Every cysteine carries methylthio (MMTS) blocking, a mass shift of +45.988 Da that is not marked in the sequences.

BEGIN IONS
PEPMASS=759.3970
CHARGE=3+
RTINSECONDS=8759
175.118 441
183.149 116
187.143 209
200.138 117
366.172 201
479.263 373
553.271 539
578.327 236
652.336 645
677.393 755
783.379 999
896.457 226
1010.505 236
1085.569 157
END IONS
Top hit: IDHIVVPLSEYNLMVTNYR
Conf.: 99%
Modified residues: none | Formula: C103H162N26O30S | Matched intensity: 89% | Bond coverage: 10 of 18 | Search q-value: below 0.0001 | Organism: Saccharomyces cerevisiae | Neutral mass: 2275.169 Da | Residues the ladder does not order: I1-H3, P7-Y11, T16-Y18
Ion assignments:
* 175.118 = y_1
* 553.271 = y_4
* 652.336 = y_5
* 783.379 = y_6
* 896.457 = y_7
* 1010.505 = y_8
* 366.172 = b_3
* 479.263 = b_4
* 578.327 = b_5
* 677.393 = b_6

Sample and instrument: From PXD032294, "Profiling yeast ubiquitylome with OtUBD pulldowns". The sample analysed here came from Saccharomyces cerevisiae. Conditions of this sample: material: whole cell lysate, affinity pulldown eluate; medium: YPD; time: mid-exponential phase. Enzymatic digestion was performed using trypsin. Measurements were performed with Q Exactive as the instrument.